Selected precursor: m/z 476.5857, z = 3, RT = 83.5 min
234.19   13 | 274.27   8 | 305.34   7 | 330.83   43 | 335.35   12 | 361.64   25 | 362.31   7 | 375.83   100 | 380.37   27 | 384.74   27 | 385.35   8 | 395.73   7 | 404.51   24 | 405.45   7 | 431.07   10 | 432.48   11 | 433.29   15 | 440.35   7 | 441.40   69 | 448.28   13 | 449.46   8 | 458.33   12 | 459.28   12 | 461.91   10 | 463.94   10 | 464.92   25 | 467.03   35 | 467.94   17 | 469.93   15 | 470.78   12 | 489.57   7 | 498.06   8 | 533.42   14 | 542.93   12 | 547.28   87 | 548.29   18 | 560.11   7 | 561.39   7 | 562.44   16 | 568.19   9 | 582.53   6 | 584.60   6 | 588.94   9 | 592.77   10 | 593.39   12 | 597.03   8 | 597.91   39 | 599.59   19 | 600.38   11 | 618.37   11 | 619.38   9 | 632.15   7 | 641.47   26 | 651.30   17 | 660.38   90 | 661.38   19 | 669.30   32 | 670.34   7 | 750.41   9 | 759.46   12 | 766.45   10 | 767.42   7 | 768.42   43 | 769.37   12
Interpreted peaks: {"234.19": "y2", "274.27": "y5++", "330.83": "y6++", "335.35": "b5++", "375.83": "b6-H2O++", "380.37": "y7++", "384.74": "b6++", "433.29": "y4", "441.40": "b7++", "547.28": "y5", "548.29": "y5 isotope", "562.44": "b9++", "568.19": "b4", "597.91": "b10++", "641.47": "b11++", "651.30": "b5-H2O", "660.38": "y6", "661.38": "y6 isotope", "669.30": "b5", "670.34": "b5 isotope", "750.41": "b6-H2O", "759.46": "y7", "768.42": "b6", "769.37": "b6 isotope"}
Suggested sequence: HWPFTVINQASK
Confidence in the match: near certain, 99%
Modifications: none; Molecular formula: C67H98N18O17; Calculated mass: 1426.7357 Da; Mass error: -0.3 ppm; Intensity explained: 62%; Cleavages seen: 8 of 11; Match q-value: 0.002; Measured neutral mass: 1426.735 Da; Order not shown by the fragments: H1-F4

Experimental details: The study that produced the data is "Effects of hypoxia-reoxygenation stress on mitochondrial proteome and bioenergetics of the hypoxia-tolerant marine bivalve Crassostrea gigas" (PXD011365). The sample under study is from Magallana gigas. Conditions of this sample: material: gill mitochondria; extract: phosphoprotein-enriched mitochondrial proteins. Proteolysis: trypsin. Precursor fragmentation: CID. Expect fragment mass errors of up to 0.5 m/z.